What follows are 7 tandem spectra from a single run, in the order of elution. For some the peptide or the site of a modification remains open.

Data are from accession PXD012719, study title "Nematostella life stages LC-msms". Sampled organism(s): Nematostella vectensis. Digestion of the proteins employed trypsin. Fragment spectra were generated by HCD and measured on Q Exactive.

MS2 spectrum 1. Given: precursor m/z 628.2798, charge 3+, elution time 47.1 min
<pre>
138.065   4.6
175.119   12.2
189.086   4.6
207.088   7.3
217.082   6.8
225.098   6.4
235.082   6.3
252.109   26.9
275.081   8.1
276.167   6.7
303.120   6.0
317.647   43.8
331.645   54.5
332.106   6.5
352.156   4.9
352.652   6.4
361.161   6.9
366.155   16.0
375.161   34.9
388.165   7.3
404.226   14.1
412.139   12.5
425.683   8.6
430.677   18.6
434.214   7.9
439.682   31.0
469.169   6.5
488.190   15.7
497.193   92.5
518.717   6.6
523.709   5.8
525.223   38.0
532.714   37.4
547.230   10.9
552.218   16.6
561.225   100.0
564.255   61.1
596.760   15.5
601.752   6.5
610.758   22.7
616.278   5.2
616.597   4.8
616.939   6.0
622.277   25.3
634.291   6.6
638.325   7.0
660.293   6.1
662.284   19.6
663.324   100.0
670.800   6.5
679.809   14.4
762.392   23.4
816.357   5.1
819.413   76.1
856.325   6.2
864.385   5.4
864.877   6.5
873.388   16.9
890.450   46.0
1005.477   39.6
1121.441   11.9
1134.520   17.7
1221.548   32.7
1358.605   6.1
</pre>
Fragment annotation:
175.119  y(1)
276.167  y(2)
404.226  y(3)
564.255  y(4)
663.324  y(5)
762.392  y(6)
819.413  y(7)
890.450  y(8)
1005.477  y(9)
1134.520  y(10)
1221.548  y(11)
1358.605  y(12)
679.809  y(12)^2+
873.388  y(15)^2+
252.109  b(2)
412.139  b(3)
525.223  b(4)
662.284  b(5)
331.645  b(5)^2+
375.161  b(6)^2+
439.682  b(7)^2+
497.193  b(8)^2+
532.714  b(9)^2+
1121.441  b(10)
561.225  b(10)^2+
610.758  b(11)^2+
660.293  b(12)^2+
547.230  y(4)-17
670.800  y(12)-18^2+
864.385  y(15)-18^2+
864.877  y(15)-17^2+
235.082  b(2)-17
366.155  b(6)-18^2+
430.677  b(7)-18^2+
488.190  b(8)-18^2+
523.709  b(9)-18^2+
552.218  b(10)-18^2+
601.752  b(11)-18^2+
634.291  a(5)
622.277  prec-18^3+
189.086  internal SE-28
207.088  internal HS-18
217.082  internal SE
225.098  internal HS
275.081  internal NC(+57.02)
332.106  internal SED
388.165  internal NC(+57.02)I
469.169  internal HSED
Peptide: HNC(+57.02)IHSEDAGVVC(+57.02)QTR [0.99]
Explained intensity: 89%; Precursor neutral mass: 1881.818 Da

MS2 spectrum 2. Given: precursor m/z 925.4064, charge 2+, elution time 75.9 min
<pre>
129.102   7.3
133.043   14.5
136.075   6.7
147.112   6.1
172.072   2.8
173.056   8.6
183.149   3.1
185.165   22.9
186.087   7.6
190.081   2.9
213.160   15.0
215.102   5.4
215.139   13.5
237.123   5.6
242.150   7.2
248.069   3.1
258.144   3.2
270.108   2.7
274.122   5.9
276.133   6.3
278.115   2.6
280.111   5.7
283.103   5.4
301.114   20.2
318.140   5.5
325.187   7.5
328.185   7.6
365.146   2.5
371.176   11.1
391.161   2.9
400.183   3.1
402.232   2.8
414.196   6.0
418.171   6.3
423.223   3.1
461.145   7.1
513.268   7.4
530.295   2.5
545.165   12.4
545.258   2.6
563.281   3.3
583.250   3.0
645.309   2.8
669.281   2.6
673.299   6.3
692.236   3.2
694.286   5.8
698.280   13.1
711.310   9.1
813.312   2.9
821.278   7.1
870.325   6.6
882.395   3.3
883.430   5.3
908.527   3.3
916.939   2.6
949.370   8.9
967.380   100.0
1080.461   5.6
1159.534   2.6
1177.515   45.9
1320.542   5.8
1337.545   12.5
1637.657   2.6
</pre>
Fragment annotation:
147.112  y(1)
423.223  y(3)
698.280  y(5)
813.312  y(6)
870.325  y(7)
967.380  y(8)
1080.461  y(9)
1177.515  y(10)
1337.545  y(11)
669.281  y(11)^2+
1637.657  y(14)
213.160  b(2)
328.185  b(3)
513.268  b(5)
673.299  b(6)
883.430  b(8)
129.102  y(1)-18
258.144  y(2)-18
949.370  y(8)-18
185.165  a(2)
173.056  internal DG
186.087  internal GQ
215.102  internal VD
270.108  internal PGD
301.114  internal DGQ
371.176  internal C(+57.02)PL
400.183  internal VDGQ
461.145  internal DGQC(+57.02)
545.165  internal PGDC(+57.02)D
692.236  internal PGDC(+57.02)DF
133.043  imm C(cam)
Peptide: IVDGQC(+57.02)PLPGDC(+57.02)DFEK [0.99]
Explained intensity: 71%; Precursor neutral mass: 1848.798 Da

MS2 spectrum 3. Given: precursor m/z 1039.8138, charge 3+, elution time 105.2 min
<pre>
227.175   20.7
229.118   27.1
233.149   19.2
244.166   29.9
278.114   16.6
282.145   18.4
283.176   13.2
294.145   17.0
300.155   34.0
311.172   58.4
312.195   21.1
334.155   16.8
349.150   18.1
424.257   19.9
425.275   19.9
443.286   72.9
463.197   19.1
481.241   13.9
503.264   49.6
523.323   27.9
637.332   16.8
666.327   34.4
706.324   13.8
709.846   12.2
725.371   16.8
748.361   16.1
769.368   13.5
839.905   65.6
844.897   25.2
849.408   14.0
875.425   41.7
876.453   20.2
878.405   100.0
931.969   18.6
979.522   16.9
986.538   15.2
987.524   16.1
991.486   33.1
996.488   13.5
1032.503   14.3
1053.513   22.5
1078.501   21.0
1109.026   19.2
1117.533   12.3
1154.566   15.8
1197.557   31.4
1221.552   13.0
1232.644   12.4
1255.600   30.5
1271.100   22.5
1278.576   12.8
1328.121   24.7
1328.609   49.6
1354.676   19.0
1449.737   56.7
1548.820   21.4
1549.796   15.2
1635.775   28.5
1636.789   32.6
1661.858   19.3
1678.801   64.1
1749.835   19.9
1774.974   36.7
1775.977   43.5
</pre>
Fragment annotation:
244.166  y(2)
748.361  y(6)
876.453  y(7)
991.486  y(8)
1232.644  y(10)
709.846  y(12)^2+
1678.801  y(14)
839.905  y(14)^2+
1749.835  y(15)
875.425  y(15)^2+
931.969  y(16)^2+
996.488  y(17)^2+
1053.513  y(18)^2+
1117.533  y(19)^2+
1197.557  y(20)^2+
1271.100  y(21)^2+
1328.121  y(22)^2+
229.118  b(2)
300.155  b(3)
1109.026  y(19)-17^2+
282.145  b(3)-18
706.324  b(6)-18
349.150  internal AYN
Peptide: EVAYNFC(+57.02)QNELAPYADQIDKENNFPK [0.99]
Explained intensity: 35%; Precursor neutral mass: 3116.420 Da

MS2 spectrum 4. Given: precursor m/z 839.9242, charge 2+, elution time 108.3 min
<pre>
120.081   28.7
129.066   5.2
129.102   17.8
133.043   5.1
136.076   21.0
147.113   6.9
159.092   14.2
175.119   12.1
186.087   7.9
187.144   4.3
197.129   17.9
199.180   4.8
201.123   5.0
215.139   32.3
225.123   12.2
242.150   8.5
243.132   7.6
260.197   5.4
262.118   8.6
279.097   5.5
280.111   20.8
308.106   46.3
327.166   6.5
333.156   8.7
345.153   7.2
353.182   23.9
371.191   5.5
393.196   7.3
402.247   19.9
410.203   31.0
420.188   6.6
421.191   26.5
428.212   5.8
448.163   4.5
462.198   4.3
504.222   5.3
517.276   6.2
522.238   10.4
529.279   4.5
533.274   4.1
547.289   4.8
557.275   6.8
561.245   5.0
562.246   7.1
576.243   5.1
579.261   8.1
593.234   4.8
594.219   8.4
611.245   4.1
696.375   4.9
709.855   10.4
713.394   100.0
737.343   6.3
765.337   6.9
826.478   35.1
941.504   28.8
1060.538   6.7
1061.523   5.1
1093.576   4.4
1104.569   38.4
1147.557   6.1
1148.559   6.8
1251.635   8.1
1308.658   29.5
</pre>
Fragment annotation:
175.119  y(1)
402.247  y(3)
517.276  y(4)
713.394  y(6)
826.478  y(7)
941.504  y(8)
1104.569  y(9)
1251.635  y(10)
1308.658  y(11)
243.132  b(2)
371.191  b(3)
428.212  b(4)
696.375  y(6)-17
709.855  y(12)-18^2+
225.123  b(2)-18
353.182  b(3)-18
410.203  b(4)-18
557.275  b(5)-18
215.139  a(2)
186.087  internal QG
197.129  internal PV
242.150  internal IQ
279.097  internal YD
333.156  internal QGF
120.081  imm F
136.076  imm Y
Peptide: EIQGFYDIPVDNLR [0.99]
Explained intensity: 62%; Precursor neutral mass: 1677.834 Da

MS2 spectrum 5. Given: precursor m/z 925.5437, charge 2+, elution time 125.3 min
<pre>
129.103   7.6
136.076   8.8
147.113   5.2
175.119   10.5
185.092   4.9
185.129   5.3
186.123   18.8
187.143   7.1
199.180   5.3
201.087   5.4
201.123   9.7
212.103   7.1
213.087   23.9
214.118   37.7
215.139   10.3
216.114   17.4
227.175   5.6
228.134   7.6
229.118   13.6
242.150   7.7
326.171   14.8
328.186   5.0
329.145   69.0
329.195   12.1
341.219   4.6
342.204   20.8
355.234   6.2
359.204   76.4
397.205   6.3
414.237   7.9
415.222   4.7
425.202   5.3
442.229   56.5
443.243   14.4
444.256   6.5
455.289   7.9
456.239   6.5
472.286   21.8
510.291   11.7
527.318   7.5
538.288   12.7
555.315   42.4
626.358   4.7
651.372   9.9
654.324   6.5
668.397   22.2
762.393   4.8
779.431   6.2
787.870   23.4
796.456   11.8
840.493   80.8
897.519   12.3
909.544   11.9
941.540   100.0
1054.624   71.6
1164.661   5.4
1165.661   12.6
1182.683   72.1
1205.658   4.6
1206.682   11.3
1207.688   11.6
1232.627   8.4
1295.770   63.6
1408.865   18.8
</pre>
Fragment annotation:
175.119  y(1)
359.204  y(3)
472.286  y(4)
840.493  y(8)
941.540  y(9)
1054.624  y(10)
1182.683  y(11)
1295.770  y(12)
214.118  b(2)
329.145  b(3)
442.229  b(4)
555.315  b(5)
668.397  b(6)
796.456  b(7)
909.544  b(8)
1165.661  y(11)-17
425.202  b(4)-17
538.288  b(5)-17
651.372  b(6)-17
779.431  b(7)-17
186.123  a(2)
414.237  a(4)
527.318  a(5)
185.092  internal PS
187.143  internal IT-28
199.180  internal LL-28
201.123  internal DL-28
215.139  internal IT
227.175  internal LL
229.118  internal DL
242.150  internal LQ
328.186  internal VDL
342.204  internal DLL
355.234  internal LLQ
455.289  internal DLLL
Peptide: NVDLLLQITPTAVIPSR [0.99]
Explained intensity: 77%; Precursor neutral mass: 1849.073 Da

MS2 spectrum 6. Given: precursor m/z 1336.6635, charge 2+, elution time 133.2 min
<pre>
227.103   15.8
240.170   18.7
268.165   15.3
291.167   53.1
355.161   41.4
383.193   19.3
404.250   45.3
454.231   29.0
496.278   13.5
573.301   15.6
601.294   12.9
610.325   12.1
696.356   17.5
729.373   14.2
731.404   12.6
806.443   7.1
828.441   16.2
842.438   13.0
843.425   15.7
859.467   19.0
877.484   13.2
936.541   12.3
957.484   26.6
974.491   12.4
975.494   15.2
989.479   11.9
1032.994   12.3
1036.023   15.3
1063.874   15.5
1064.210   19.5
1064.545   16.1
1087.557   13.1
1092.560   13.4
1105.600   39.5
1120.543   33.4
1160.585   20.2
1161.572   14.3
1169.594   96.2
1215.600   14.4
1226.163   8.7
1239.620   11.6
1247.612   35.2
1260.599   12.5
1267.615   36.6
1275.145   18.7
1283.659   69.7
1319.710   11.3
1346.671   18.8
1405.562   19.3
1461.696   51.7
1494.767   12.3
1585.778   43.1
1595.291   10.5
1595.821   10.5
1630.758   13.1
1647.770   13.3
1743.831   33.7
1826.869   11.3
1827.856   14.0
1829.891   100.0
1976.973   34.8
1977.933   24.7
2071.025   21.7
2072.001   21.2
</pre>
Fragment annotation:
1260.599  y(10)
1585.778  y(13)
1829.891  y(15)
1976.973  y(16)
1215.600  y(20)^2+
696.356  b(6)
843.425  b(7)
1087.557  b(9)
Peptide: LEPEQVFPFPEVLTQDQEEELR [0.60]
Precursor neutral mass: 2671.312 Da

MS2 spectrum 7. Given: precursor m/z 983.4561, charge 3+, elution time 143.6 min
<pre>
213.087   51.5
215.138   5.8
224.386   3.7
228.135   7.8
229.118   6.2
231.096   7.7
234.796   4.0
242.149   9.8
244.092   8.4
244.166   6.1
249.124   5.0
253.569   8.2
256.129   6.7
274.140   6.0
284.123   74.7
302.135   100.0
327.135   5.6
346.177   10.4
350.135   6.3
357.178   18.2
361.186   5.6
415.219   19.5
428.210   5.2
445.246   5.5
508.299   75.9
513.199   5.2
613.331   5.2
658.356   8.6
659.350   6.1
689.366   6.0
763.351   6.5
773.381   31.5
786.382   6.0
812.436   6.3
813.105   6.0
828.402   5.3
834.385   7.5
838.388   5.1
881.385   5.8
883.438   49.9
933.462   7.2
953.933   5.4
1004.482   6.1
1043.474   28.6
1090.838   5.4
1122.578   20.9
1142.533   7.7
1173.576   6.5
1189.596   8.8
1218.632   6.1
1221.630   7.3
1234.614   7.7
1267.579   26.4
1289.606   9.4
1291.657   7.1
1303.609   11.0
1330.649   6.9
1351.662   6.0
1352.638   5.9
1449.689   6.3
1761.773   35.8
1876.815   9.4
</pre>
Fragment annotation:
508.299  y(4)
786.382  y(6)
883.438  y(7)
1043.474  y(8)
1142.533  y(9)
1289.606  y(10)
1761.773  y(14)
881.385  y(14)^2+
1876.815  y(15)
1267.579  y(21)^2+
231.096  b(2)
302.135  b(3)
415.219  b(4)
613.331  b(6)
213.087  b(2)-18
284.123  b(3)-18
274.140  a(3)
249.124  internal TF
346.177  internal PTF
361.186  internal FVN
445.246  internal PTFV
658.356  internal PTFVNV
Peptide: (+42.01)-STAIPTFVNVDPDEMFVC(+57.02)PYDPVHR [0.99]
Explained intensity: 64%; Precursor neutral mass: 2947.346 Da